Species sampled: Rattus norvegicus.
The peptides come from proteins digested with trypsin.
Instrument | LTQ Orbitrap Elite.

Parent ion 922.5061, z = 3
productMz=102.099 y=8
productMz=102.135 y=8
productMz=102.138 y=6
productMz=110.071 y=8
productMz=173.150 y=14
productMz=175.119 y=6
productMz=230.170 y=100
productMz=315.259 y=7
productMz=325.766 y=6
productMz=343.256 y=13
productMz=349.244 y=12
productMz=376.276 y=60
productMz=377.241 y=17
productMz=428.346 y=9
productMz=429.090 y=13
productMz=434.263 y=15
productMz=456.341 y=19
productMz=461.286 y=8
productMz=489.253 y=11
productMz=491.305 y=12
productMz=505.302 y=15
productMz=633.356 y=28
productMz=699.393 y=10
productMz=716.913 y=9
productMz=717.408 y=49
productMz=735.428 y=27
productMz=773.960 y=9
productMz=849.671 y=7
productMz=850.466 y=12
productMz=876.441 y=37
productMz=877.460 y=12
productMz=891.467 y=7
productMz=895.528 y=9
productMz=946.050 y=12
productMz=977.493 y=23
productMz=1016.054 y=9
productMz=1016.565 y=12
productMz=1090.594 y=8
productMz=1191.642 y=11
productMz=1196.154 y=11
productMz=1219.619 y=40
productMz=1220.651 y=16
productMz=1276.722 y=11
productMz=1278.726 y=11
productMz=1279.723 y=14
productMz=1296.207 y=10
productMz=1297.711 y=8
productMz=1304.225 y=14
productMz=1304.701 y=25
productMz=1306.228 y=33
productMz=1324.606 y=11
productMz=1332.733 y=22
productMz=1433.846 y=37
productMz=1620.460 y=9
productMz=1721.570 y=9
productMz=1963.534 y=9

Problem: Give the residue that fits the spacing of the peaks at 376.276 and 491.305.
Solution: The spacing comes out at 115.029. That corresponds to aspartate (D), residue mass 115.027.

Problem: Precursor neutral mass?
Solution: Take the m/z, subtract 1.00728, multiply what remains by 3, and you get 2764.496 Da.

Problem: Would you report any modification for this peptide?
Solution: Yep: a TMT 6/10/11-plex tag on the N-terminus, a TMT 6/10/11-plex tag on K13 and a TMT 6/10/11-plex tag on K18.

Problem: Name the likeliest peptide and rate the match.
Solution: (tmt)-FGAQQDTIEIPEK(tmt)DLMDK(tmt) - 0.99

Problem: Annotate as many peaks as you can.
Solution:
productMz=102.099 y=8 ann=?
productMz=102.135 y=8 ann=?
productMz=102.138 y=6 ann=?
productMz=110.071 y=8 ann=?
productMz=173.150 y=14 ann=?
productMz=175.119 y=6 ann=?
productMz=230.170 y=100 ann=whole tag
productMz=315.259 y=7 ann=?
productMz=325.766 y=6 ann=?
productMz=343.256 y=13 ann=?
productMz=349.244 y=12 ann=a1
productMz=376.276 y=60 ann=y1
productMz=377.241 y=17 ann=b1
productMz=428.346 y=9 ann=?
productMz=429.090 y=13 ann=?
productMz=434.263 y=15 ann=b2
productMz=456.341 y=19 ann=?
productMz=461.286 y=8 ann=?
productMz=489.253 y=11 ann=?
productMz=491.305 y=12 ann=y2
productMz=505.302 y=15 ann=b3
productMz=633.356 y=28 ann=b4
productMz=699.393 y=10 ann=internal-PEK(tmt)D
productMz=716.913 y=9 ann=?
productMz=717.408 y=49 ann=y8^2+
productMz=735.428 y=27 ann=y4
productMz=773.960 y=9 ann=y9^2+
productMz=849.671 y=7 ann=?
productMz=850.466 y=12 ann=y5
productMz=876.441 y=37 ann=b6
productMz=877.460 y=12 ann=?
productMz=891.467 y=7 ann=?
productMz=895.528 y=9 ann=?
productMz=946.050 y=12 ann=?
productMz=977.493 y=23 ann=b7
productMz=1016.054 y=9 ann=b14^2+
productMz=1016.565 y=12 ann=?
productMz=1090.594 y=8 ann=b8
productMz=1191.642 y=11 ann=?
productMz=1196.154 y=11 ann=?
productMz=1219.619 y=40 ann=b9
productMz=1220.651 y=16 ann=?
productMz=1276.722 y=11 ann=?
productMz=1278.726 y=11 ann=?
productMz=1279.723 y=14 ann=?
productMz=1296.207 y=10 ann=?
productMz=1297.711 y=8 ann=?
productMz=1304.225 y=14 ann=?
productMz=1304.701 y=25 ann=?
productMz=1306.228 y=33 ann=?
productMz=1324.606 y=11 ann=?
productMz=1332.733 y=22 ann=b10
productMz=1433.846 y=37 ann=?
productMz=1620.460 y=9 ann=?
productMz=1721.570 y=9 ann=?
productMz=1963.534 y=9 ann=?

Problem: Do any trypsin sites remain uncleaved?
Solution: Count: 1. Location: after K13.

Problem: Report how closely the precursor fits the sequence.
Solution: Against the calculated m/z of 922.5048, the error is +1.4 ppm.